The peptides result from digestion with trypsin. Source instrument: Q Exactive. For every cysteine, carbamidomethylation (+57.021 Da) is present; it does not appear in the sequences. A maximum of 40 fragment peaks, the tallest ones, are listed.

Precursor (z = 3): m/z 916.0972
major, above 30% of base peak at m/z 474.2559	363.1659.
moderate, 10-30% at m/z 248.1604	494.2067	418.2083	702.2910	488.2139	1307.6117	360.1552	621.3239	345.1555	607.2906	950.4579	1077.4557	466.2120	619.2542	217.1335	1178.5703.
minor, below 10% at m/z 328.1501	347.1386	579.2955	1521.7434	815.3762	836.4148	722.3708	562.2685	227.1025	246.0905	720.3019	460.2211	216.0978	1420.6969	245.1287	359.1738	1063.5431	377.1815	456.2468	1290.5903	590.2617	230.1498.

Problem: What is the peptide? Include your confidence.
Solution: FTNMIPFDQMTIEDLNNTFPETK
Probability: 0.99

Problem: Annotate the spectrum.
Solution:
- 248.1604: y2
- 474.2559: y4
- 621.3239: y5
- 722.3708: y6
- 836.4148: y7
- 950.4579: y8
- 1063.5431: y9
- 1178.5703: y10
- 1307.6117: y11
- 1420.6969: y12
- 1521.7434: y13
- 363.1659: b3
- 494.2067: b4
- 607.2906: b5
- 230.1498: y2-H2O
- 456.2468: y4-H2O
- 1290.5903: y11-NH3
- 345.1555: b3-H2O
- 590.2617: b5-NH3
- 466.2120: a4
- 579.2955: a5
- 216.0978: internal TN
- 217.1335: internal PF-CO
- 227.1025: internal PE
- 245.1287: internal PF
- 246.0905: internal NM
- 328.1501: internal PET
- 347.1386: internal TNM
- 359.1738: internal NMI
- 360.1552: internal PFD
- 460.2211: internal TNMI
- 488.2139: internal PFDQ
- 619.2542: internal PFDQM
- 720.3019: internal PFDQMT

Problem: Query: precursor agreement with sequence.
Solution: Referenced to the computed m/z of 916.0961, the error is +1.2 ppm.

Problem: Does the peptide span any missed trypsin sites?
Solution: No missed sites.

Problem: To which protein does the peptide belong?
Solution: ATP synthase subunit d, mitochondrial (A0A8C4GH83), residues 108 to 130.